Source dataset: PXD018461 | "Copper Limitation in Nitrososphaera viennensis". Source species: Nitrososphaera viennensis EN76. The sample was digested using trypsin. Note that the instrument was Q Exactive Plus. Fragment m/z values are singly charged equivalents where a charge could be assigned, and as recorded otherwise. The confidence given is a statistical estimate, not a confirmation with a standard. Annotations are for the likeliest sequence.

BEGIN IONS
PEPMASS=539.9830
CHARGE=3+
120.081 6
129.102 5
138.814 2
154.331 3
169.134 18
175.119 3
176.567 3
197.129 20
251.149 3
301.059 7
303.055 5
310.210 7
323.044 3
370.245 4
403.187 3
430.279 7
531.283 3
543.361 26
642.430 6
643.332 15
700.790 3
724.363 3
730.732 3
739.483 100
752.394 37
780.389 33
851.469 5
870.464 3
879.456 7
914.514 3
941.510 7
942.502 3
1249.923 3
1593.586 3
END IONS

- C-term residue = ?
  Residue: arginine (R).

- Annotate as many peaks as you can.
  175.119 is y1 +R; 430.279 is y4 +IAA; 543.361 is y5 +L; 642.430 is y6 +V; 739.483 is y7 +P; 370.245 is y7(2+); 643.332 is b6; 780.389 is b7 +H; 879.456 is b8 +V; 752.394 is a7; 851.469 is a8; 169.134 is int. VP-28; 197.129 is int. VP; 310.210 is int. PVL; 120.081 is imm. F

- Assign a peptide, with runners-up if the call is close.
  NFRAPGHVPVLIAAR
P(correct): 0.99